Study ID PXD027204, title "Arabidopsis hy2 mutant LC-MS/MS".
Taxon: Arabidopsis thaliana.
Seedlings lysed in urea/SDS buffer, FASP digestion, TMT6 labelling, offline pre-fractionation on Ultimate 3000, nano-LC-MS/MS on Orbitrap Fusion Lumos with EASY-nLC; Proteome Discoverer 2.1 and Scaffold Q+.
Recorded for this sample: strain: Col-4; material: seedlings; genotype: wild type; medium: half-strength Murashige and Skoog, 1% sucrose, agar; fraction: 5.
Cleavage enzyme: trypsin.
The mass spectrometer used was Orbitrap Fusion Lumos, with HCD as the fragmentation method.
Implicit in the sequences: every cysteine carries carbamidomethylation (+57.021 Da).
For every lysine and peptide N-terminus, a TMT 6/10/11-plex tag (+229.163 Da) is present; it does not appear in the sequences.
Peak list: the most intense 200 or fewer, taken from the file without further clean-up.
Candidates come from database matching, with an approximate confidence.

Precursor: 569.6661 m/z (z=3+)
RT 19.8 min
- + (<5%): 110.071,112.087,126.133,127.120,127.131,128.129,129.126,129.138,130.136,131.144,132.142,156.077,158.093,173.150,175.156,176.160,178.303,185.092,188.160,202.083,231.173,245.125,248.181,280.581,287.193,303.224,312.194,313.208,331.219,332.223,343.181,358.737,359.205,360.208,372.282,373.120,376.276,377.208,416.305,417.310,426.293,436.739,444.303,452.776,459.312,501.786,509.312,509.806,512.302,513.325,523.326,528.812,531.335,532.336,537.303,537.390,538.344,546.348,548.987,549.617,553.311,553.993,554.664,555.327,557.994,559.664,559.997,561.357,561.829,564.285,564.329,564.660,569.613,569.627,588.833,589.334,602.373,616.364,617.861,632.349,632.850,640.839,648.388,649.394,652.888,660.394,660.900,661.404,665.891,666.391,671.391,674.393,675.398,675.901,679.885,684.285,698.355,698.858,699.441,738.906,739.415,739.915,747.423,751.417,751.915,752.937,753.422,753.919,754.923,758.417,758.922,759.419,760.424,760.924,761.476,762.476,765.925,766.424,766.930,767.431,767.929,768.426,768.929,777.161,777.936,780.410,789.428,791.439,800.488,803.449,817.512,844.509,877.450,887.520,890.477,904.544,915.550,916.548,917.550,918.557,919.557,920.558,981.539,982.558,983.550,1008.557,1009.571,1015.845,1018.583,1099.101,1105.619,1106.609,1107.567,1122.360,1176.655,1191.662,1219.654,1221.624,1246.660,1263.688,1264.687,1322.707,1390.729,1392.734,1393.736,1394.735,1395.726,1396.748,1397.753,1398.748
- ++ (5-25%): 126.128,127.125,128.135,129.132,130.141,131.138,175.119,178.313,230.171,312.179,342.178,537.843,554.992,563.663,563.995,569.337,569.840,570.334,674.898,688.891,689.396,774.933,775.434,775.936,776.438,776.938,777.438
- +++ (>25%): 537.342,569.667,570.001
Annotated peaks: 112.087 imm(R-NH3), 126.128 reporter, 126.133 reporter, 127.120 reporter, 127.125 reporter, 127.131 reporter, 128.129 reporter, 128.135 reporter, 129.126 reporter, 129.132 reporter, 129.138 reporter, 130.136 reporter, 130.141 reporter, 131.138 reporter, 131.144 reporter, 132.142 reporter iso1, 158.093 y1-NH3, 175.119 y1, 230.171 intact tag, 231.173 intact tag iso1, 245.125 y2-NH3, 303.224 a1, 331.219 b1, 332.223 b1 iso1, 342.178 y3-NH3, 343.181 y3-NH3 iso1, 358.737 y4²⁺, 359.205 y3, 360.208 y3 iso1, 416.305 a2, 426.293 b2-H2O, 444.303 b2, 452.776 y6²⁺, 513.325 b3-H2O, 531.335 b3, 532.336 b3 iso1, 546.348 internal STK, 553.311 y8²⁺, 563.663 p-H2O³⁺, 563.995 p-NH3³⁺, 564.329 p-NH3³⁺ iso1, 564.660 p-NH3³⁺ iso2, 569.667 p³⁺, 570.001 p³⁺ iso1, 570.334 p³⁺ iso2, 588.833 y9²⁺, 589.334 y9²⁺ iso1, 602.373 b4, 632.349 y10²⁺, 632.850 y10²⁺ iso1, 660.394 internal NSTK, 665.891 b9-H2O²⁺, 666.391 b9-NH3²⁺, 671.391 b5-H2O, 674.898 b9²⁺, 675.398 b9²⁺ iso1, 675.901 b9²⁺ iso2, 679.885 y11-H2O²⁺, 688.891 y11²⁺, 689.396 y11²⁺ iso1, 699.441 y4-NH3, 800.488 y5-NH3, 803.449 b6, 817.512 y5, 887.520 y6-NH3, 890.477 b7, 904.544 y6, 1018.583 y7, 1105.619 y8, 1176.655 y9, 1246.660 y10-NH3, 1263.688 y10, 1264.687 y10 iso1
Peptide: TISASNSTKPSR - near certain
PTMs: only the fixed ones; Chemical formula: C66[13C]8H129N19[15N]2O24; Calculated monoisotopic mass: 1705.9728 Da; Bond coverage: 10 of 11; Neutral mass: 1705.976 Da; Order not shown by the fragments: P10-S11